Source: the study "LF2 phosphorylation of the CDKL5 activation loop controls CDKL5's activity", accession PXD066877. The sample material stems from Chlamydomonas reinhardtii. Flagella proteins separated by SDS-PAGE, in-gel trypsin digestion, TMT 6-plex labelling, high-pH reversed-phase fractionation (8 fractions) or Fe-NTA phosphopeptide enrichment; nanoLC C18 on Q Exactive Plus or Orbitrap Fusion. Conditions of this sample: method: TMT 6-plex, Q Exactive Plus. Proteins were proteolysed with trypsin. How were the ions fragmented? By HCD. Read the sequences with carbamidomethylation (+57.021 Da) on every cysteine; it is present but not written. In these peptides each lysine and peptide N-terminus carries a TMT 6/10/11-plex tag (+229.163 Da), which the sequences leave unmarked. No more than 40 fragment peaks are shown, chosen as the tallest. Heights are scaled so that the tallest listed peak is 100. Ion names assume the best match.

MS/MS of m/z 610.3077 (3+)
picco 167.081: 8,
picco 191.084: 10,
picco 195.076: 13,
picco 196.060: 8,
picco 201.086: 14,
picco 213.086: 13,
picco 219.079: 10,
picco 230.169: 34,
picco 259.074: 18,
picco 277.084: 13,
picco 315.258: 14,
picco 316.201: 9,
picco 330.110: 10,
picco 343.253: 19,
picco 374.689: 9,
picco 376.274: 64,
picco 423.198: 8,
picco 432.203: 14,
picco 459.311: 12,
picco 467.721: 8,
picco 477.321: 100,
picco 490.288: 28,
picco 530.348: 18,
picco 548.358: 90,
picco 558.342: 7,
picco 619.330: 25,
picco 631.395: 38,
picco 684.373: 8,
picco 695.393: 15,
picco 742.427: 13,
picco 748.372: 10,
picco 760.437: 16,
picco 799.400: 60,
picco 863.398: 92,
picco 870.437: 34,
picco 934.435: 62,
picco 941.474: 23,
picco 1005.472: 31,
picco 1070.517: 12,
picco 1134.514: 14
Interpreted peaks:
ion	m/z
int(M(ox)A-CO)	191.08
int(AE)	201.09
int(M(ox)A)	219.08
intact tag	230.17
int(M(ox)E-H2O)	259.07
int(M(ox)E)	277.08
a1	315.26
b1	343.25
y1	376.27
y2-H2O	459.31
y2	477.32
b2	490.29
y3-H2O	530.35
y3	548.36
b3	619.33
y4-CH4SO	631.40
b4-CH4SO	684.37
y4	695.39
b4	748.37
y5-CH4SO	760.44
b5-CH4SO	799.40
b5	863.40
b6-CH4SO	870.44
b6	934.44
b7-CH4SO	941.47
b7	1005.47
b8-CH4SO	1070.52
b8	1134.51
Candidate: IM(ox)EEDAAEM(ox)ATK (confidence 0.99)
Modifications: oxidation on M2 and oxidation on M9
Calculated monoisotopic mass: 1827.9000 Da
Cleavages seen: 11 of 11
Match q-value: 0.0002
Order taken from the database: none